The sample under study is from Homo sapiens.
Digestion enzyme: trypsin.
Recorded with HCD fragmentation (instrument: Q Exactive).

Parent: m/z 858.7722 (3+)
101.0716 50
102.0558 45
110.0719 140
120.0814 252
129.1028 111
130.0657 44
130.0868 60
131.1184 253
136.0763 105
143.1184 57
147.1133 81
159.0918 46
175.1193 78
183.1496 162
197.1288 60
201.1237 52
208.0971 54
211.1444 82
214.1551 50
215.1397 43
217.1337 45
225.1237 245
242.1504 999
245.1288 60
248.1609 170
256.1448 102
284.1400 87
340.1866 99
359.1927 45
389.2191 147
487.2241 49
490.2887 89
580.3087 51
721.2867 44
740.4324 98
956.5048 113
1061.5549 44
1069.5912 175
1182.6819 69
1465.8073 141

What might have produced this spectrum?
{"IQFPIEM(ox)SM(ox)PWILTDHILETK": "99%"}

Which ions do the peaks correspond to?
- b2, 242.1504
- F immonium, 120.0814
- b2-17, 225.1237
- y9, 1069.5912
- y2, 248.1609
- int(PI-28), 183.1496
- b3, 389.2191
- y12, 1465.8073
- H immonium, 110.0719
- y8, 956.5048
- y1-18, 129.1028
- int(PW-28), 256.1448
- int(PIE), 340.1866
- y6, 740.4324
- y4, 490.2887
- int(PW), 284.1400
- int(PI), 211.1444
- y1, 147.1133
- y10, 1182.6819
- y1-17, 130.0868
- int(FP), 245.1288
- int(LT-18), 197.1288
- a2, 214.1551
- Q immonium, 101.0716
- int(PIEM(ox)), 487.2241
- W immonium, 159.0918
- y3-18, 359.1927
- int(FP-28), 217.1337
- E immonium, 102.0558
- int(PIEM(ox)SM(ox)), 721.2867
- int(LT), 215.1397